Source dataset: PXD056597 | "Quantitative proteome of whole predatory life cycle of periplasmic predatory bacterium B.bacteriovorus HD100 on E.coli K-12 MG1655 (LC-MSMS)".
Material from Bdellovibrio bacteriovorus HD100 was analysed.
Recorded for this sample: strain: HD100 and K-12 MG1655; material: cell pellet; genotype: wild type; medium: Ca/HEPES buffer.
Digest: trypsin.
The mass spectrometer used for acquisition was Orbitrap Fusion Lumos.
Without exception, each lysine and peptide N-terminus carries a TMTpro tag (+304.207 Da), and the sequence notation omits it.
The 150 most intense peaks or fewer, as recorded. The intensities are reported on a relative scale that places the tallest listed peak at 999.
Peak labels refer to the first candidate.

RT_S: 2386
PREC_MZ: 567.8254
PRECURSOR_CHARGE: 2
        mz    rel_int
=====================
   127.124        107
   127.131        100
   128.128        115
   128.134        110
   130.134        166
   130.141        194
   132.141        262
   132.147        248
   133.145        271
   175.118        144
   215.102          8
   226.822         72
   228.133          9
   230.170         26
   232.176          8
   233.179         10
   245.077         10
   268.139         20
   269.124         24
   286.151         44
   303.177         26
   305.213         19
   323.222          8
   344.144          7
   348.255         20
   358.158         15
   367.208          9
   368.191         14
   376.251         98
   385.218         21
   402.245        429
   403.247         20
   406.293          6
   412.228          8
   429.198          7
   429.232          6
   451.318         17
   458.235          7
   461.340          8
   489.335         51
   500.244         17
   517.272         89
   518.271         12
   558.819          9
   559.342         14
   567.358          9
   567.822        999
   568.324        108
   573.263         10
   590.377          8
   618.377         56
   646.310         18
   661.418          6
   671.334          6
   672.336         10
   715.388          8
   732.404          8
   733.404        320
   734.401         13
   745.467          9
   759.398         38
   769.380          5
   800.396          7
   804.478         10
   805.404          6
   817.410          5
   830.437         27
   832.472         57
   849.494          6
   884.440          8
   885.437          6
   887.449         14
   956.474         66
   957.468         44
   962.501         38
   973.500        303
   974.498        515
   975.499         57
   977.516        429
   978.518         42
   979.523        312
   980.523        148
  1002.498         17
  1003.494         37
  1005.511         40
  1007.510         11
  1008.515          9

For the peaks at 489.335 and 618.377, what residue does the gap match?
Taking the difference yields 129.042, in agreement with glutamate (E), residue mass 129.043.

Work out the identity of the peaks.
y1 = 175.118; y2 = 303.177; y3 = 402.245; y4 = 517.272; y5 = 646.310; y6 = 759.398; b1 = 376.251; b2 = 489.335; b3 = 618.377; b4 = 733.404; b5 = 832.472; y2-NH3 = 286.151; y3-NH3 = 385.218; y4-NH3 = 500.244; b4-H2O = 715.388; a1 = 348.255; a2 = 461.340; a3 = 590.377; a5 = 804.478; prec-H2O++ = 558.819; prec++ = 567.822; int(EDV) = 344.144; int(IED) = 358.158; tag ion = 305.213; reporter ion = 127.124; reporter ion = 127.131; reporter ion = 128.128; reporter ion = 128.134; reporter ion = 130.134; reporter ion = 130.141; reporter ion = 132.141; reporter ion = 132.147; reporter ion = 133.145; y3 iso1 = 403.247; y4 iso1 = 518.271; prec++ iso1 = 568.324; b4 iso1 = 734.401

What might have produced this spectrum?
AIEDVQR (near certain)